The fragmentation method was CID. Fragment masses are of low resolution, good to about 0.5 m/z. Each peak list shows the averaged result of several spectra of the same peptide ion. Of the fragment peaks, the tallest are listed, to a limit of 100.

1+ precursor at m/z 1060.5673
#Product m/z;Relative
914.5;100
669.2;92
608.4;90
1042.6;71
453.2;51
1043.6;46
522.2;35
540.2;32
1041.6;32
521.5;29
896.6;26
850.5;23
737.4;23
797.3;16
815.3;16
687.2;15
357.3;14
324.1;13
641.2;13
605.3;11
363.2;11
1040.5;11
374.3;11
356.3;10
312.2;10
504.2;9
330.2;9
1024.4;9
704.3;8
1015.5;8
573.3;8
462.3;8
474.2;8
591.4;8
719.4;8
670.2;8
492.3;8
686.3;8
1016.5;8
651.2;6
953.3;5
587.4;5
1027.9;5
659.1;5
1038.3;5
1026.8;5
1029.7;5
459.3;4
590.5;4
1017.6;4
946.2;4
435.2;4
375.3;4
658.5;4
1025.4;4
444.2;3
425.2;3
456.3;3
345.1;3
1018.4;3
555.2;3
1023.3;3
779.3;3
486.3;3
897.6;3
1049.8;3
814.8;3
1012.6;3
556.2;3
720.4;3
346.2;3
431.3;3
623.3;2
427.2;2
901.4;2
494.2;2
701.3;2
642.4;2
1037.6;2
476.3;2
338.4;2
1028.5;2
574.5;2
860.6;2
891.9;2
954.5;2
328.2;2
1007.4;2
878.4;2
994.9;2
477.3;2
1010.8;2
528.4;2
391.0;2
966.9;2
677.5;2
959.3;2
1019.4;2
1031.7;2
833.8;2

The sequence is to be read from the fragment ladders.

The precursor at m/z 1060.5673 with charge 1+ has a neutral mass of 1059.560 Da.

The y series is read from the C-terminus and starts from water plus a proton (19.018):
y? 374.3: +355.3 = residues left unassigned
y? 521.5: +147.2 = F
y? 608.4: +86.9 = S
y? 737.4: +129.0 = E
y? 850.5: +113.1 = L/I
Delta (MH+ - last y): 210.1 = a gap consistent with L/I + P

b series, N-terminal residue first, counted from a proton (1.007):
b? 324.1: +323.1 = a gap consistent with H + W
b? 453.2: +129.1 = E
b? 540.2: +87.0 = S
b? 687.2: +147.0 = F
b? 815.3: +128.1 = K/Q
b? 914.5: +99.2 = V
Last b ion to MH+ minus water: 128.1 = K/Q

Putting the steps together: {210.1}LESF(K/Q)V(K/Q). This is not a full sequence. L is written for L/I.

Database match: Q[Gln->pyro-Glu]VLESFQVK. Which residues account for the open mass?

210.1 Da is Q[Gln->pyro-Glu]V, whose residues add up to 210.100.
Its calculated mass is 1059.560 Da, and the precursor gives 1059.560.

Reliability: 99%
Marked peaks:
m/z 324.1: b3
m/z 356.3: y3-H2O
m/z 357.3: y3-NH3
m/z 374.3: y3
m/z 375.3: y3 isotope
m/z 453.2: b4
m/z 521.5: y4
m/z 522.2: b5-H2O
m/z 540.2: b5
m/z 608.4: y5
m/z 669.2: b6-H2O
m/z 670.2: b6-H2O isotope
m/z 687.2: b6
m/z 719.4: y6-H2O
m/z 720.4: y6-H2O isotope
m/z 737.4: y6
m/z 797.3: b7-H2O
m/z 815.3: b7
m/z 850.5: y7
m/z 896.6: b8-H2O
m/z 897.6: b8-H2O isotope
m/z 914.5: b8
m/z 1042.6: precursor-H2O